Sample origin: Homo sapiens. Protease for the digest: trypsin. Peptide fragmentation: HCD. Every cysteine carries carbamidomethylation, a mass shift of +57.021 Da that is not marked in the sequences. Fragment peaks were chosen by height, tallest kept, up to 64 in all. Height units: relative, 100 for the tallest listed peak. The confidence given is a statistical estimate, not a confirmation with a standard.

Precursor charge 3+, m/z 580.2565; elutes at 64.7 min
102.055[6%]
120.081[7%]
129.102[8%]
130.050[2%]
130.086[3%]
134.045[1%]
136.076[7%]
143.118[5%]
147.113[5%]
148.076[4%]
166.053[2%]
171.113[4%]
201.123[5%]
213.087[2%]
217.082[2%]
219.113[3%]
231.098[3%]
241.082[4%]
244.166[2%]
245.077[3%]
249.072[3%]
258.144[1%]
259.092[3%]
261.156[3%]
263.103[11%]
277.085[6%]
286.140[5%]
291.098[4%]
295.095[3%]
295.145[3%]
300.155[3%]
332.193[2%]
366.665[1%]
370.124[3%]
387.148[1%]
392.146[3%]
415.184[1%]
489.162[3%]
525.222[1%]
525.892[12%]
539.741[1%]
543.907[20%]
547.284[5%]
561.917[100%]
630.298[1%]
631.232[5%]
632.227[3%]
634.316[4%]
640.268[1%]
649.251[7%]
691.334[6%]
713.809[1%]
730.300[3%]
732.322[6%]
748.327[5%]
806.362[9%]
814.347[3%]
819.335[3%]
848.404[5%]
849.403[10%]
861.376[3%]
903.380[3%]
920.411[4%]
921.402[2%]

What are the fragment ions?
  147.113 y1
  261.156 y2
  332.193 y3
  547.284 y5
  634.316 y6
  691.334 y7
  806.362 y8
  920.411 y9
  387.148 b3
  649.251 b5
  748.327 b6
  129.102 y1-H2O
  130.086 y1-NH3
  903.380 y9-NH3
  732.322 y14-H2O 2+
  241.082 b2-NH3
  370.124 b3-NH3
  631.232 b5-H2O
  632.227 b5-NH3
  730.300 b6-H2O
  286.140 internal DVA
  392.146 internal EFD
  102.055 imm E
  120.081 imm F

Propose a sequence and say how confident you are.
QEEFDVANN[+0.9840]GSSQANK (high)

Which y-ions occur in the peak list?
y1, y2, y3, y5, y6, y7, y8 and y9.